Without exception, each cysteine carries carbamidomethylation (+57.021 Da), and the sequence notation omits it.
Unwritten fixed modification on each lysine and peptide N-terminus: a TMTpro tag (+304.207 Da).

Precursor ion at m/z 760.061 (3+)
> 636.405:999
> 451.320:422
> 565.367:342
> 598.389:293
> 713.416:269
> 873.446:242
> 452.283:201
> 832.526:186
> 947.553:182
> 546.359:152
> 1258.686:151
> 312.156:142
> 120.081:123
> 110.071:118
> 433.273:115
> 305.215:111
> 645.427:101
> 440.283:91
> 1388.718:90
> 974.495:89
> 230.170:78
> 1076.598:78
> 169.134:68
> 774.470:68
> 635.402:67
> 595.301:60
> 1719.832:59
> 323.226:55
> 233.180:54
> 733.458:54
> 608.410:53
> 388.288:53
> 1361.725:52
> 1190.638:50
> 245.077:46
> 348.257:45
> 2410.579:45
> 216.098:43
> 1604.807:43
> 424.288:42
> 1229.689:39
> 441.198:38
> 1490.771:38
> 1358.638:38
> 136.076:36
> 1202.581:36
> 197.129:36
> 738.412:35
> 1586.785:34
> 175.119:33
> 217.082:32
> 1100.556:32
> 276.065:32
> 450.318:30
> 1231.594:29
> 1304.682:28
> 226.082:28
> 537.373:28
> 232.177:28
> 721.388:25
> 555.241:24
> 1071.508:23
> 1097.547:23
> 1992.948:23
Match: FLAPVDENNTCDFK
Assignment confidence: confident
Calculated mass: 2277.1597 Da; Bond coverage: 13 of 13; Source protein: TBC1 domain family member 1 (Tbc1d1, A0A8I5ZMX5); Protein positions: 709-722; Order not shown by the fragments: none
What each peak is: 120.081 (immonium F) | 169.134 (int PV-CO) | 197.129 (int PV) | 216.098 (int NT) | 217.082 (int DE-CO) | 245.077 (int DE) | 276.065 (int CD) | 305.215 (whole tag) | 312.156 (int PVD) | 424.288 (a1) | 441.198 (int PVDE) | 451.320 (y1) | 452.283 (b1) | 537.373 (a2) | 555.241 (int PVDEN) | 565.367 (b2) | 598.389 (y2) | 608.410 (a3) | 636.405 (b3) | 713.416 (y3) | 733.458 (b4) | 832.526 (b5) | 873.446 (y4) | 947.553 (b6) | 974.495 (y5) | 1071.508 (y6-NH3) | 1076.598 (b7) | 1190.638 (b8) | 1202.581 (y7) | 1304.682 (b9)

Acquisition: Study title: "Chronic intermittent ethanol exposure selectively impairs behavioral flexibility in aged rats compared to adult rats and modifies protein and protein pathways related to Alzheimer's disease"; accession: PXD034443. The sample analysed here came from Rattus norvegicus. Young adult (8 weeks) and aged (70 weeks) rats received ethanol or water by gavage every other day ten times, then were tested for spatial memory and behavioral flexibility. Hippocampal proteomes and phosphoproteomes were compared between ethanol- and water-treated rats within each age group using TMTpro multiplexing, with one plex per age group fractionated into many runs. Digestion of the proteins employed trypsin. The mass spectrometer used for acquisition was Q Exactive HF.